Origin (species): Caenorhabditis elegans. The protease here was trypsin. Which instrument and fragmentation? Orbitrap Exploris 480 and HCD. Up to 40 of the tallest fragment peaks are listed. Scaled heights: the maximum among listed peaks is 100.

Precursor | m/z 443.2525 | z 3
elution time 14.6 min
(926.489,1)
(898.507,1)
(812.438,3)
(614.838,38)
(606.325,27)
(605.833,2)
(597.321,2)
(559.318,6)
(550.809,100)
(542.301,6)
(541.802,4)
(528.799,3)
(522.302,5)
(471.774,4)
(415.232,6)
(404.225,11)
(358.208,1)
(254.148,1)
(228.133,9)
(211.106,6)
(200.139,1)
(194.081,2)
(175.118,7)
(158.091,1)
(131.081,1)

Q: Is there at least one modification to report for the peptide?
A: No, there is none to report.

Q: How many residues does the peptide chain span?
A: 12 amino acid residues.

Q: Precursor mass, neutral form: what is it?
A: From (m/z − 1.00728) × 3 we get 1326.736 Da.

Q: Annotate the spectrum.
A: 158.091 = y1-NH3 | 175.118 = y1 | 200.139 = a2 | 211.106 = b2-NH3 | 228.133 = b2 | 358.208 = y6 2+ | 415.232 = y7 2+ | 471.774 = y8 2+ | 522.302 = y9 2+ | 541.802 = y10-H2O 2+ | 542.301 = y10-NH3 2+ | 550.809 = y10 2+ | 559.318 = y5 | 605.833 = y11-H2O 2+ | 606.325 = y11-NH3 2+ | 614.838 = y11 2+ | 812.438 = y7-NH3

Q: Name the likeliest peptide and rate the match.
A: VQGTLNRPTSVR
Estimated probability: 0.99

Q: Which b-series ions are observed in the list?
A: b2.

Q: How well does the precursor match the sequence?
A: The computed m/z is 443.2529; the error is therefore -0.8 ppm.

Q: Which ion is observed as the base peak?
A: The peak at m/z 550.809 is y10 2+: the last 10 residues (GTLNRPTSVR), charge 2+.